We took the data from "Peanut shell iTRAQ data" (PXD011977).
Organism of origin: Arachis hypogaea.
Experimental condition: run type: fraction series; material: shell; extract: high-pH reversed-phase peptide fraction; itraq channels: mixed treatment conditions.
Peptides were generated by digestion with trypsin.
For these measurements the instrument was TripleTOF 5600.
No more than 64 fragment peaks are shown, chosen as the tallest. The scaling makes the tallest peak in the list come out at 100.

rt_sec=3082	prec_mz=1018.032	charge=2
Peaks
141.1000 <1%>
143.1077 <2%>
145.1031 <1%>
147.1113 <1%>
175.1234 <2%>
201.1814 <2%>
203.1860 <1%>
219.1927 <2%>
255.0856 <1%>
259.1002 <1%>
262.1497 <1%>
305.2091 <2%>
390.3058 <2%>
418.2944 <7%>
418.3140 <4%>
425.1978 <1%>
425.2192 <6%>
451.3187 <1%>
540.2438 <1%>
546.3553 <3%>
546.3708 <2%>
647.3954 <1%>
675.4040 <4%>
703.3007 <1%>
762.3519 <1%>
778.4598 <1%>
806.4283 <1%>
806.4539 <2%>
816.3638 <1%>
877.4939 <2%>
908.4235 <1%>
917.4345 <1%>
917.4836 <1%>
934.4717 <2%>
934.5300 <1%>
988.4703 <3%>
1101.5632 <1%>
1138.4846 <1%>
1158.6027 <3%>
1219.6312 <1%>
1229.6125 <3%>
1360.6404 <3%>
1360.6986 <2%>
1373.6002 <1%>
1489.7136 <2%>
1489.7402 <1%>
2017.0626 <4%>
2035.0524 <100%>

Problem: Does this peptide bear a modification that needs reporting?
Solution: Yes, specifically an iTRAQ 8-plex tag on the N-terminus.

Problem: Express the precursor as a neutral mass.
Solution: Applying (m/z − 1.00728) × 2 yields 2034.049 Da.

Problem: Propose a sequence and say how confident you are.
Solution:
1. [+304.2054]-LQEMAGLATLYDYSR [0.99]

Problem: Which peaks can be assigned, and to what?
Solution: 262.1497 y2+, 305.2091 whole tag, 390.3058 a1+, 418.2944 b1+, 425.2192 y3+, 540.2438 y4+, 546.3553 b2+, 647.3954 a3+, 675.4040 b3+, 703.3007 y5+, 806.4283 b4+, 917.4345 y7+, 917.4836 b6-NH3+, 988.4703 y8+, 1101.5632 y9+, 1229.6125 y11+, 1360.6404 y12+, 1489.7136 y13+, 2035.0524 precursor+

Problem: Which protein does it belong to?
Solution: Carboxypeptidase (Ahy_A04g019925, A0A445DGQ5), residues 272 to 286; number of other genes with the same peptide: 1.

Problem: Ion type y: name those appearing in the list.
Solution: y2, y3, y4, y5, y7, y8, y9, y11, y12 and y13.